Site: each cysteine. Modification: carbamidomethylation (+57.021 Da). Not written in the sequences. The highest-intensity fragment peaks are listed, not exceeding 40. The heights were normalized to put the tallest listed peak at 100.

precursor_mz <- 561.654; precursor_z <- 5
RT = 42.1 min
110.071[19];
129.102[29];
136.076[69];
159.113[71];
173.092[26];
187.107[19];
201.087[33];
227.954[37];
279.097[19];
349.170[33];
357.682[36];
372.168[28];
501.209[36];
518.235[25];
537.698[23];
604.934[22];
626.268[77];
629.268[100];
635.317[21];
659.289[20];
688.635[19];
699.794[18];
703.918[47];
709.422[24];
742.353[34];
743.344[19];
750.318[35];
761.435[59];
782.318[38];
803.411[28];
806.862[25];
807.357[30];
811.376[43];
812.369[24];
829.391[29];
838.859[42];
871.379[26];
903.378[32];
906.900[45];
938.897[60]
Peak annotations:
  110.071 imm H
  129.102 y(1)-H2O+
  136.076 imm Y
  159.113 internal-SV-CO
  173.092 internal-AE-CO
  187.107 internal-SV
  201.087 internal-AE
  372.168 b(3)+
  501.209 b(4)+
  629.268 b(5)+
  635.317 y(5)+
  742.353 b(6)+
  750.318 y(13)-CH4SO++
  782.318 y(13)++
  803.411 y(7)+
  806.862 y(14)-CH4SO++
  807.357 y(14)-CH4SO++ isotope
  811.376 b(7)-H2O+
  812.369 b(7)-NH3+
  829.391 b(7)+
  838.859 y(14)++
  871.379 y(15)-CH4SO++
  903.378 y(15)++
  906.900 y(16)-CH4SO++
  938.897 y(16)++
ID: AYHEQLSVAEITNACFEPANQM[Oxidation]VK and a calcium ion in place of two protons (+37.947 Da), position not fixed by the fragments (uncertain, 40%)

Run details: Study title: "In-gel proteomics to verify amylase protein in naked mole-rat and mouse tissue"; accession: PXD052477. The study's record names Mus musculus and Heterocephalus glaber. The protein sample was treated with trypsin for digestion. Fragmentation by HCD; spectra measured on Orbitrap Exploris 480.